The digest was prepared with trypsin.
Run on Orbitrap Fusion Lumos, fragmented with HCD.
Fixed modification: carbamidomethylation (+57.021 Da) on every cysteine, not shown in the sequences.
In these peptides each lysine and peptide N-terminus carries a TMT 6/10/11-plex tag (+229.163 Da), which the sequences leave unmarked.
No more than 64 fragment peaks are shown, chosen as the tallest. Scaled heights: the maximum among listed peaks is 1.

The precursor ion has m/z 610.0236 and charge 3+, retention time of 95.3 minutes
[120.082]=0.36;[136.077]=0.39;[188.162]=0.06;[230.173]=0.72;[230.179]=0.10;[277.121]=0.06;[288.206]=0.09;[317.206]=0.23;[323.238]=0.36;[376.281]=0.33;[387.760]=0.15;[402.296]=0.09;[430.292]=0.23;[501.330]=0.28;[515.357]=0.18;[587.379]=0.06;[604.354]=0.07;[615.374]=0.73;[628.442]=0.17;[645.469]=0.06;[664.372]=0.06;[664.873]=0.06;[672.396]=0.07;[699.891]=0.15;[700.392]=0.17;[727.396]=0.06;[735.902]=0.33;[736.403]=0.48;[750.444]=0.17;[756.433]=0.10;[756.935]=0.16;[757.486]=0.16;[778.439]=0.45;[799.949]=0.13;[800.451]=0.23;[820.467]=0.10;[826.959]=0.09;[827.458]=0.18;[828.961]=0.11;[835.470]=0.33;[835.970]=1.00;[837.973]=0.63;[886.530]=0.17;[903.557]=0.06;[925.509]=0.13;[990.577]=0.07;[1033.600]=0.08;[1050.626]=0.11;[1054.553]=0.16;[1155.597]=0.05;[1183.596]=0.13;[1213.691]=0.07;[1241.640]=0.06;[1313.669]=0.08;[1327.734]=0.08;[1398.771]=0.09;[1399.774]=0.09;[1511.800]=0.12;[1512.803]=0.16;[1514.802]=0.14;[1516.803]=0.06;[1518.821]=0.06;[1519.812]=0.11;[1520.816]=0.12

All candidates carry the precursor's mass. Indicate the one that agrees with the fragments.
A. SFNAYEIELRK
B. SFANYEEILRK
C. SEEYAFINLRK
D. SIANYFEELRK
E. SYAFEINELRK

Candidate D: SIANYFEELRK. Totals of matched b and y ions: 8 for A, 6 for B, 6 for C, 20 for D and 8 for E.

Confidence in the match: 99%
Labelled peaks: b4 at 615.374, intact tag at 230.173, b5 at 778.439, imm. Y at 136.077, imm. F at 120.082, y3^2 at 323.238, y1 at 376.281, b3 at 501.330, b2 at 430.292, b1 at 317.206, y2-NH3 at 515.357, y9^2 M+1 at 700.392, a5 at 750.444, y3-NH3 at 628.442, y5-NH3 at 886.530, y10^2 M+1 at 756.935, b7 at 1054.553, y4-NH3 at 757.486, y4^2 at 387.760, y9^2 at 699.891, b6 at 925.509, b8 at 1183.596, y6 at 1050.626, y10^2 at 756.433, a2 at 402.296, y9 M+1 at 1399.774, y9 at 1398.771, y6-NH3 at 1033.600, y8 at 1327.734, y7 at 1213.691, parent-NH3^3 at 604.354, y8^2 M+1 at 664.873, y8^2 at 664.372, y3 at 645.469, internal FE at 277.121, y5 at 903.557, a4 at 587.379, a8 at 1155.597